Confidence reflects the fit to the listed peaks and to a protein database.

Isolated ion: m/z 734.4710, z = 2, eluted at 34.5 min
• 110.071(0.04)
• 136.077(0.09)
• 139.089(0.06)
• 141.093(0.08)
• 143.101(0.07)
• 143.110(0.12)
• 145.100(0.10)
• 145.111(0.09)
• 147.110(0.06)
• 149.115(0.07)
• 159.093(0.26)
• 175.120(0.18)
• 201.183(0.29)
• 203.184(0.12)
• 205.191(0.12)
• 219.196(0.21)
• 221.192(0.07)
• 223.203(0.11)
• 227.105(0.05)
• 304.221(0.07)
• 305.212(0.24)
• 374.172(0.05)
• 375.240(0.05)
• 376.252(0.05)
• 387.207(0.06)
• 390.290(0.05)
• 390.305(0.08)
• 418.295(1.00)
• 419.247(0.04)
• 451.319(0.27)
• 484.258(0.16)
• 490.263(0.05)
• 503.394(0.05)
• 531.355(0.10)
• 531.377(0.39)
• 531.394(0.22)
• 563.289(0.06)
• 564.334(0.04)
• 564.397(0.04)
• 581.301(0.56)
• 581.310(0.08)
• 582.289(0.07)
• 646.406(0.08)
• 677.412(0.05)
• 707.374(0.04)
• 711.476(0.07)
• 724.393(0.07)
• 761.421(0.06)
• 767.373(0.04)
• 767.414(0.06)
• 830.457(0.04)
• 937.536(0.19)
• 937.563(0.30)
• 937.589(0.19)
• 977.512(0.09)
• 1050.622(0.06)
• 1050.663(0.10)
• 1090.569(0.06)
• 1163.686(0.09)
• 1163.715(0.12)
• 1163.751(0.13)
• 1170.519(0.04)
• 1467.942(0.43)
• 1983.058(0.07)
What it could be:
  (itraq8)-LIPEFIK(itraq8) | good
Modifications: an iTRAQ 8-plex tag on the N-terminus and an iTRAQ 8-plex tag on K7; Elemental formula: C57[13C]14H118N14[15N]2O16; Theoretical neutral mass: 1466.9322 Da; Mass error: -3.2 ppm; Explained intensity: 36%; Bonds covered: 5 of 6; Protein: Raftlin, lipid raft linker 1 (RFTN1, A0ABI7YLI6); Order taken from the database: P3-E4
Marked peaks: 451.319 y1 | 564.397 y2 | 711.476 y3 | 937.563 y5 | 1050.663 y6 | 418.295 b1 | 531.377 b2 | 390.305 a1 | 503.394 a2 | 1467.942 prec | 374.172 internal PEF | 305.212 whole tag

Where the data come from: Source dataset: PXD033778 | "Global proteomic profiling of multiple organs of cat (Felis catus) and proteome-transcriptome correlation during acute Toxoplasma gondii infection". The sample comes from Felis catus. Recorded for this sample: time: 7 days post-infection. Proteolysis: trypsin. The data come from TripleTOF 5600.